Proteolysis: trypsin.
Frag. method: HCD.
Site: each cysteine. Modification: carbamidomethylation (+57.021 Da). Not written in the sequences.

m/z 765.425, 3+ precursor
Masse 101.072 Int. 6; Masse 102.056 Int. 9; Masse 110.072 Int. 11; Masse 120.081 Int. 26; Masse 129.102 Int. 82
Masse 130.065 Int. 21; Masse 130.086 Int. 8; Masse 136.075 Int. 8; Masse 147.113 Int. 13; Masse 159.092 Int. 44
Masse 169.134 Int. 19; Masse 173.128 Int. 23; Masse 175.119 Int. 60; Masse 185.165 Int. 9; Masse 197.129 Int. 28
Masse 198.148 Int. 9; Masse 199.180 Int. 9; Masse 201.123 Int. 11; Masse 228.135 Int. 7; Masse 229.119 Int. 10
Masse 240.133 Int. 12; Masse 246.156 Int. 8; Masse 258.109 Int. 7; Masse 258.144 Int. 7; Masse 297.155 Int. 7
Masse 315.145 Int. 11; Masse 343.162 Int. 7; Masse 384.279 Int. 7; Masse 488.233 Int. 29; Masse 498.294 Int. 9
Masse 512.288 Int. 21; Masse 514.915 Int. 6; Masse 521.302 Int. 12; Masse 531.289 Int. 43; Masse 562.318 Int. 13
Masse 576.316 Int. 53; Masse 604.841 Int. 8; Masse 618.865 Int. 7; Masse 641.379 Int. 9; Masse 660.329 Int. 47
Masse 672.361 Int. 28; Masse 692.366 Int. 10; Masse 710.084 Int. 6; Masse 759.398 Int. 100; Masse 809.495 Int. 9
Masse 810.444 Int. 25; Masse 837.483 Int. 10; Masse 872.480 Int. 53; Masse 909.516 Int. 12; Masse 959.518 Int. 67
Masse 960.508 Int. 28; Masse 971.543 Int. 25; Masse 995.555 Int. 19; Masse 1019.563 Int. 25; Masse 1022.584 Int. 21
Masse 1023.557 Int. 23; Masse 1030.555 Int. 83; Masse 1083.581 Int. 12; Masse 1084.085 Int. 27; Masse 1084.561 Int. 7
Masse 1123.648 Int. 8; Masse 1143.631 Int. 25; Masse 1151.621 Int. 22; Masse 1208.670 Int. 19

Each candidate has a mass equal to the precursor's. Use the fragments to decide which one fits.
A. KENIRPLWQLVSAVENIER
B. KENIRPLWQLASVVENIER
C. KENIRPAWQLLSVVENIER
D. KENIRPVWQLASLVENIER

The answer is D. In terms of matched b and y ions, the counts are 7 for A, 7 for B, 8 for C and 16 for D.

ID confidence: secure
Fragment matches:
y6 759.398
y9 1030.555
y8 959.518
y1 175.119
b9 2+ 576.316
y7 872.480
y5 660.329
imm. W 159.092
y4 531.289
PV internal 197.129
y18 2+ isotope 1084.085
y10 1143.631
SL-CO internal 173.128
b8 1023.557
b9 1151.621
b8 2+ 512.288
PV-CO internal 169.134
y18 2+ 1083.581
b2-H2O 240.133
WQ internal 315.145
SL internal 201.123
b7 837.483
VE internal 229.119
imm. E 102.056
a7 809.495
b5 641.379
VEN internal 343.162
b2 258.144
NI internal 228.135
imm. Q 101.072